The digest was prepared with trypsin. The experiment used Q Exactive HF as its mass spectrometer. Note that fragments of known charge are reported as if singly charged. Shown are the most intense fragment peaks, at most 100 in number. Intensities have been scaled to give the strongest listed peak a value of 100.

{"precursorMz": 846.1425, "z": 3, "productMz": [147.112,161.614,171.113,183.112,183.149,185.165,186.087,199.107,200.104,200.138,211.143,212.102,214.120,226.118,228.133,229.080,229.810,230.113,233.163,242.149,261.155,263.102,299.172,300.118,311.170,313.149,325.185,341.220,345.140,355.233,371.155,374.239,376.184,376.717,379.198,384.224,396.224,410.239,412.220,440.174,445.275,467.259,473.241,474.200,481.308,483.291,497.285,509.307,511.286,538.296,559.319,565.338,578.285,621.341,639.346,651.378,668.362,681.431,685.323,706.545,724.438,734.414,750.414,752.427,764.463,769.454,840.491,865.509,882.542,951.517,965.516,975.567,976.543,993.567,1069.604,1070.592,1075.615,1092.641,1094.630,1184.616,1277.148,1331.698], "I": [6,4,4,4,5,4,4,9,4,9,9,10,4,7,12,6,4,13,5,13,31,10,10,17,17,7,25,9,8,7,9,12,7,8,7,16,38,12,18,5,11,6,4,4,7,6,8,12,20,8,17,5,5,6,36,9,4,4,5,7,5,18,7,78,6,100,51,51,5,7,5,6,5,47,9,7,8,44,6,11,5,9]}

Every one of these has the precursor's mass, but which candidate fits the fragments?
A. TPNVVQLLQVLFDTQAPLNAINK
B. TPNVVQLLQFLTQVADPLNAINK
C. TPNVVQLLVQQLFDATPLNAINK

TPNVVQLLQVLFDTQAPLNAINK, candidate A. Matching b and y ions: 19 for A, 14 for B and 14 for C.

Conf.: 98%
Fragment annotation:
y1: 147.11
a2: 171.11
PL-CO internal: 183.15
NA internal: 186.09
b2: 199.11
QA internal: 200.10
VQ-CO internal: 200.14
PL internal: 211.14
PN internal: 212.10
NV internal: 214.12
VQ internal: 228.13
TQ internal: 230.11
QL internal: 242.15
y2: 261.16
FD internal: 263.10
LNA internal: 299.17
PNV internal: 311.17
b3: 313.15
PLN internal: 325.19
VQL internal: 341.22
DTQ internal: 345.14
QLL internal: 355.23
y3: 374.24
LFD internal: 376.18
y7-NH3²⁺: 376.72
a4: 384.22
APLN internal: 396.22
PNVV internal: 410.24
b4: 412.22
y4: 445.28
a5: 483.29
PLNAI internal: 509.31
b5: 511.29
PNVVQ internal: 538.30
y5: 559.32
b6-H2O: 621.34
b6: 639.35
PNVVQL internal: 651.38
a7: 724.44
b7-H2O: 734.41
b7: 752.43
y7: 769.45
y8: 840.49
b8: 865.51
y9-NH3: 951.52
b9-H2O: 975.57
b9-NH3: 976.54
b9: 993.57
y10: 1069.60
b10-NH3: 1075.62
b10: 1092.64
y11: 1184.62
y12: 1331.70